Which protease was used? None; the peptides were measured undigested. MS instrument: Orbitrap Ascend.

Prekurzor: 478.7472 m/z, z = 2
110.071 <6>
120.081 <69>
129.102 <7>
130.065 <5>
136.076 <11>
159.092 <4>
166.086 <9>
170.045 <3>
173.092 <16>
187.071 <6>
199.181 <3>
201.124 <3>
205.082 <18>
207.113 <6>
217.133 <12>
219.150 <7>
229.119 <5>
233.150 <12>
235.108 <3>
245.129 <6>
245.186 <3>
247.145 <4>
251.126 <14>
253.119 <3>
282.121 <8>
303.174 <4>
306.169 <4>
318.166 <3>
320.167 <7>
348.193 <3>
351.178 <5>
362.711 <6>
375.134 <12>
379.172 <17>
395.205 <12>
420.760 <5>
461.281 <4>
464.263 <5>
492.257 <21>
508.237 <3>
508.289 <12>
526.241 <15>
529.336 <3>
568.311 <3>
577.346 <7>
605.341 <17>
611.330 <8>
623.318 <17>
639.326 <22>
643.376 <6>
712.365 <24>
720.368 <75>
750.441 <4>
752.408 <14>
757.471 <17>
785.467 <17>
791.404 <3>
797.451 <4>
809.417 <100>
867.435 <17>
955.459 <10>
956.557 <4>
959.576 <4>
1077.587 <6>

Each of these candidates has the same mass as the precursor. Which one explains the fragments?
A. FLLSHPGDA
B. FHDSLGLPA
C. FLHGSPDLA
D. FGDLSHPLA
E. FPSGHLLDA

FPSGHLLDA, option E.

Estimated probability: 99%
Matched peaks: 809.417 = y(8) | 120.081 = Imm-F | 712.365 = y(7) | 639.326 = b(6) | 492.257 = int PSGHL | 205.082 = y(2) | 867.435 = b(8) | 379.172 = int PSGH | 605.341 = int PSGHLL | 526.241 = b(5) | 752.408 = b(7) | 395.205 = int SGHL | 217.133 = a(2) | 282.121 = int SGH | 611.330 = a(6) | 320.167 = b(6)(2+) | 187.071 = y(2)-H2O | 245.129 = b(2) | 110.071 = Imm-H | 229.119 = int LD | 201.124 = int LD-CO | 508.237 = b(5)-H2O | 318.166 = y(3) | 568.311 = y(5) | 791.404 = y(8)-H2O